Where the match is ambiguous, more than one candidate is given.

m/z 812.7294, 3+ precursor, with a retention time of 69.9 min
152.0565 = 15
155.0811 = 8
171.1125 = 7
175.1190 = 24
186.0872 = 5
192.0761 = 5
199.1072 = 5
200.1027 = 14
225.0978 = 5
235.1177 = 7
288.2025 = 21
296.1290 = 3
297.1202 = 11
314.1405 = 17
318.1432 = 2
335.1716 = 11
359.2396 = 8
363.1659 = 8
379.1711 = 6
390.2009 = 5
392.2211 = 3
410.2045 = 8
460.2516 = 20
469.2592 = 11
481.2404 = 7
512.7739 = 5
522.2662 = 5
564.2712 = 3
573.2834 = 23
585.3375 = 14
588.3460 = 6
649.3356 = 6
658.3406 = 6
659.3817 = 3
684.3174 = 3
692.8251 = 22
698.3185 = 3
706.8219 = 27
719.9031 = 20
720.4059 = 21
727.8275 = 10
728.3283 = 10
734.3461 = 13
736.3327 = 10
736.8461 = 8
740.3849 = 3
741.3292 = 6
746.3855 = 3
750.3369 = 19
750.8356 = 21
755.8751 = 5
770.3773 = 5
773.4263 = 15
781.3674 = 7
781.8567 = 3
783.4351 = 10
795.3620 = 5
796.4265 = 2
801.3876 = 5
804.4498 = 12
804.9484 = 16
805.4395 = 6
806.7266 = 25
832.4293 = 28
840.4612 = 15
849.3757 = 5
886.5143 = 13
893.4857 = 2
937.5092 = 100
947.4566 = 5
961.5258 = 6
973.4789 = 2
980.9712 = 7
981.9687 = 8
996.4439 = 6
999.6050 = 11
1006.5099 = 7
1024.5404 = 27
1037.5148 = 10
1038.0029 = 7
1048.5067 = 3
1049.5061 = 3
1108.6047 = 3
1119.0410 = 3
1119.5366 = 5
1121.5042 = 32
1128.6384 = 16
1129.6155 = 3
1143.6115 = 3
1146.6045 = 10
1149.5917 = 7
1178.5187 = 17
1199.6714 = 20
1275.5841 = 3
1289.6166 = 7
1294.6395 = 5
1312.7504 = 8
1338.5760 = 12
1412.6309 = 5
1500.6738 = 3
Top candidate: GAAYLNMREDGPHSPGPTPEAIR
Est. probability: 0.99
Other possibilities: -
PTMs: none
Elemental formula: C104H162N32O34S
Calculated monoisotopic mass: 2435.1652 Da
Error: +0.5 ppm
Bonds covered: 14 of 22
From protein: Cyclase, putative (SPO1446, Q5LTG8)
Protein's organism: Ruegeria pomeroyi
Precursor neutral mass: 2435.166 Da
Order not fixed by the main ion series: G1-A3, N6-D10, P17-T18, P19-E20
Interpreted peaks:
- 155.0811: GP internal
- 175.1190: y(1)
- 199.1072: PT internal
- 200.1027: b(3)
- 225.0978: HS internal
- 235.1177: PH internal
- 288.2025: y(2)
- 335.1716: a(4)
- 359.2396: y(3)
- 363.1659: b(4)
- 379.1711: GPHS internal
- 392.2211: y(7)++
- 460.2516: y(9)-H2O++
- 469.2592: y(9)++
- 512.7739: y(10)++
- 585.3375: y(5)
- 649.3356: y(13)-H2O++
- 658.3406: y(13)++
- 706.8219: b(13)++
- 741.3292: b(14)-H2O++
- 750.3369: b(14)++
- 750.8356: b(14)++ isotope
- 783.4351: y(7)
- 806.7266: prec-H2O+++
- 840.4612: y(8)
- 937.5092: y(9)
- 980.9712: y(18)++
- 1024.5404: y(10)
- 1037.5148: y(19)++
- 1119.0410: y(20)++
- 1119.5366: y(20)++ isotope
- 1121.5042: b(10)
- 1178.5187: b(11)
- 1275.5841: b(12)
- 1412.6309: b(13)
Probable co-eluting peptide: LGESNQFDPDSPYR/2 at m/z 812.86, with b(2) 171.1125, y(4) 522.2662, y(6) 734.3461, y(7) 849.3757, y(8) 996.4439

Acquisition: Organisms in this study: Alteromonas macleodii and Ruegeria pomeroyi DSS-3. Proteolytic enzyme: trypsin. Source instrument: Orbitrap Fusion.